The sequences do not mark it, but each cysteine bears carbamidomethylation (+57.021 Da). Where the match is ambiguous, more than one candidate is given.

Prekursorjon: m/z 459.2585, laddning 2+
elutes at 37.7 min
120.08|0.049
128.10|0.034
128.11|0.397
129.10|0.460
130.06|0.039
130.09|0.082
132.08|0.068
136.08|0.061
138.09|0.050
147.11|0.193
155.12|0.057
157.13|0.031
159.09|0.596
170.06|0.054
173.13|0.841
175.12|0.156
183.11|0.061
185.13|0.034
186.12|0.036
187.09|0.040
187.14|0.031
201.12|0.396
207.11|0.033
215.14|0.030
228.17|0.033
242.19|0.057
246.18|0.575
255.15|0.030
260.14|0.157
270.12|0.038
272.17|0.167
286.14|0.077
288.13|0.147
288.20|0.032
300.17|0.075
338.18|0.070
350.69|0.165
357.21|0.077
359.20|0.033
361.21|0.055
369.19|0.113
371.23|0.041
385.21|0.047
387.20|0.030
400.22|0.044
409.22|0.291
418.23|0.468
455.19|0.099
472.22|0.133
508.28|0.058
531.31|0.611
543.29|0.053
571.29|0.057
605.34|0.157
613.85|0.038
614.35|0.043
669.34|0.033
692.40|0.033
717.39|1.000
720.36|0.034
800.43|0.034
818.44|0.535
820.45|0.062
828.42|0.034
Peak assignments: 147.11 = y1, 246.18 = y2, 361.21 = y3, 418.23 = y4, 531.31 = y5, 717.39 = y6, 359.20 = y6++, 818.44 = y7, 201.12 = b2, 387.20 = b3, 129.10 = y1-H2O, 130.09 = y1-NH3, 228.17 = y2-H2O, 400.22 = y4-H2O, 350.69 = y6-NH3++, 800.43 = y7-H2O, 183.11 = b2-H2O, 369.19 = b3-H2O, 173.13 = a2, 260.14 = int. TW-CO, 272.17 = int. WL-CO, 286.14 = int. LGD, 288.13 = int. TW, 300.17 = int. WL, 385.21 = int. LGDV, 472.22 = int. WLGD, 159.09 = Imm-W
Rank 1: VTWLGDVK
Match probability: 0.99
Mods: none | Chemical formula: C43H68N10O12 | Theoretical neutral mass: 916.5018 Da | Matched intensity: 74% | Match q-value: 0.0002 | From protein: glutamate--tRNA ligase (ears-1, Q23315) | Location: 604-611 | Species: Caenorhabditis elegans | Neutral mass: 916.502 Da | Stretches of unproven order: none

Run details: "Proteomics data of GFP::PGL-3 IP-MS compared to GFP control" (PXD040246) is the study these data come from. Derived from Caenorhabditis elegans. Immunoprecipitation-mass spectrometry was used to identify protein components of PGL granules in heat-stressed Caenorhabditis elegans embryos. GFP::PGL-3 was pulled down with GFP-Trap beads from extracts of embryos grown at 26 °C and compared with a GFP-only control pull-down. Enzymatic digestion was performed using trypsin. Fragmentation by HCD; spectra measured on Orbitrap Exploris 480.